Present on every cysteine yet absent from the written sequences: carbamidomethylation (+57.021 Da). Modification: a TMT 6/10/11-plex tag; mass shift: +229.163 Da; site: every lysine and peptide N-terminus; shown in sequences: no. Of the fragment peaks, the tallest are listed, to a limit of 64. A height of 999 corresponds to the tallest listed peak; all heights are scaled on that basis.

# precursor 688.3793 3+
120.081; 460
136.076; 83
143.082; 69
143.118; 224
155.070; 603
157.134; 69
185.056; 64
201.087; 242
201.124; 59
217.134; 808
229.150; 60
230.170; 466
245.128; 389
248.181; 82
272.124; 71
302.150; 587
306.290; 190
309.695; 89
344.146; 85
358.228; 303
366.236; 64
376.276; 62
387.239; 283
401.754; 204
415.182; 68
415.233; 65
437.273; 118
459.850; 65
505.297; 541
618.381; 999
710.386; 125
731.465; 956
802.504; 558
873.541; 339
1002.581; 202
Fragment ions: imm F (120.08), int AA (143.08), int AE (201.09), int PF-CO (217.13), cleaved tag (230.17), int PF (245.13), int AAE (272.12), int PFG (302.15), int IDD (344.15), b(1) (358.23), int AIDD (415.18), int IPFG (415.23), b(2) (505.30), b(3) (618.38), b(4) (731.47), b(5) (802.50), b(6) (873.54), b(7) (1002.58)
Best hit: QFLLAAEAIDDIPFGIT
Confidence: 90%
Lower-ranked matches: nothing close
PTMs: only the fixed ones
Formula: C94[13C]4H152N19[15N]O28
Monoisotopic mass: 2062.1189 Da
Precursor error: -1.4 ppm
Bonds covered: 7 of 16
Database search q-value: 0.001
Protein's organism: Mus musculus
Neutral mass: 2062.116 Da
Residues whose order the peaks leave open: A8-T17

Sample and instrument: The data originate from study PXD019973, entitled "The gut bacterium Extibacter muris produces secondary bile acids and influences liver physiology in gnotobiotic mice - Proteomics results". Source species: Mus musculus. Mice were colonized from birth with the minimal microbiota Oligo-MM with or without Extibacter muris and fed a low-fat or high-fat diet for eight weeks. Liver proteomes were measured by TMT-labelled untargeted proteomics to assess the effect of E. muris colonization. Protein digestion was performed with trypsin. Tandem mass spectra were obtained on Q Exactive HF.